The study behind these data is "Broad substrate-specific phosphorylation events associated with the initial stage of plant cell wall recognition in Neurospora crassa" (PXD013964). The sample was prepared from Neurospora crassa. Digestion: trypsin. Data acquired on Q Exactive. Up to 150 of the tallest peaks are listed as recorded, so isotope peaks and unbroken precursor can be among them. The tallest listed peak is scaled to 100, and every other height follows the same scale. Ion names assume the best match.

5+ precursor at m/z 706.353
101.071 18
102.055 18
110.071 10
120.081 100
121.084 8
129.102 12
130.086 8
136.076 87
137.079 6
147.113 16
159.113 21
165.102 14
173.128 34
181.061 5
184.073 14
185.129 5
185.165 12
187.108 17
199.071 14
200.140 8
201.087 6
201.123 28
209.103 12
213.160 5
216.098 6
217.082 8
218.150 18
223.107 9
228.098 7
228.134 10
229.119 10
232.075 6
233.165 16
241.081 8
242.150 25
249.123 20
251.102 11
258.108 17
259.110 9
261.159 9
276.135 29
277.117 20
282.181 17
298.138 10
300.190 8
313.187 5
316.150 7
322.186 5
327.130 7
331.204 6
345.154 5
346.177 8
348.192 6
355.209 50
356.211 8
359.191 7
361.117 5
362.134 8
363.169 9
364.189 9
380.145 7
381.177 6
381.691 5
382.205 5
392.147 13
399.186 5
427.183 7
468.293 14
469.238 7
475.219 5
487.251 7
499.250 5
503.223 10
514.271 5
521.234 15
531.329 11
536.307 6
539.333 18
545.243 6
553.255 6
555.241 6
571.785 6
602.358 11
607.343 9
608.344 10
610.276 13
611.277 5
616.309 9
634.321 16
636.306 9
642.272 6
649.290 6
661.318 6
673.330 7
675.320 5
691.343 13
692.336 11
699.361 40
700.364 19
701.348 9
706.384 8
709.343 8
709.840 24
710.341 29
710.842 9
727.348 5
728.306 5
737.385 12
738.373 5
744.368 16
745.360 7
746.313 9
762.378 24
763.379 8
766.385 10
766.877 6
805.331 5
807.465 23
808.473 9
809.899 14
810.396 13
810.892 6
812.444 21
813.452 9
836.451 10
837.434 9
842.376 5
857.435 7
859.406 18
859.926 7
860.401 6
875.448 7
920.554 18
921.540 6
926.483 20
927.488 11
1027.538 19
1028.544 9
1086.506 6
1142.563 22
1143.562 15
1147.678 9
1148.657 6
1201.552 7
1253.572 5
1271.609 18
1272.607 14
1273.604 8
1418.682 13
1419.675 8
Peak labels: 147.11 (y1); 218.15 (y2); 355.21 (y3); 468.29 (y4); 539.33 (y5); 699.36 (y6); 812.44 (y7); 926.48 (y8); 1027.54 (y9); 514.27 (y9++); 1142.56 (y10); 571.79 (y10++); 1271.61 (y11); 636.31 (y11++); 1418.68 (y12); 709.84 (y12++); 766.39 (y13++); 809.90 (y14++); 276.14 (b2); 363.17 (b3); 521.23 (b5); 634.32 (b6); 691.34 (b7); 762.38 (b8); 129.10 (y1-H2O); 130.09 (y1-NH3); 200.14 (y2-H2O); 201.12 (y2-NH3); 345.15 (b3-H2O); 503.22 (b5-H2O); 616.31 (b6-H2O); 673.33 (b7-H2O); 744.37 (b8-H2O); 745.36 (b8-NH3); 159.11 (int SV-CO); 185.13 (int AI); 185.17 (int LV-CO); 187.11 (int SV); 199.07 (int ES-H2O); 209.10 (int HA); 213.16 (int LV); 216.10 (int QS); 217.08 (int ES); 223.11 (int SY-CO); 228.13 (int NL); 229.12 (int VE); 232.08 (int C(cam)A); 233.17 (int LF-CO); 242.15 (int LQ); 249.12 (int FE-CO); 251.10 (int SY); 258.11 (int QE); 259.11 (int FE-H2O); 261.16 (int LF); 277.12 (int FE); 282.18 (int LVS-H2O); 298.14 (int ESV-H2O); 300.19 (int LVS); 313.19 (int ALQ); 316.15 (int ESV); 322.19 (int AIH); 346.18 (int SYL-H2O); 348.19 (int SLF); 359.19 (int SSAI); 362.13 (int ESY-H2O); 364.19 (int SYL); 380.15 (int ESY); 392.15 (int FED); 101.07 (imm. Q); 102.06 (imm. E); 110.07 (imm. H); 120.08 (imm. F); 136.08 (imm. Y); 121.08 (imm. F isotope); 137.08 (imm. Y isotope); 356.21 (y3 isotope); 700.36 (y6 isotope); 710.34 (y12++ isotope); 710.84 (y12++ 2nd isotope); 763.38 (b8 isotope); 810.40 (y14++ isotope); 810.89 (y14++ 2nd isotope); 813.45 (y7 isotope); 927.49 (y8 isotope); 1028.54 (y9 isotope); 1143.56 (y10 isotope); 1272.61 (y11 isotope); 1273.60 (y11 2nd isotope); 1419.68 (y12 isotope)
Sequence: FQSSAIGALQESVESYLVSLFEDTNLC(cam)AIHAK
Reliability: 99%
Molecular formula: C156H243N39O52S
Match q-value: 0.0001
Protein: Histone H3 (hh3, P07041)
Taxon: Neurospora crassa
Observed mass: 3526.729 Da
Residues the ladder does not order: F1-Q2, S4-A5, L9-V18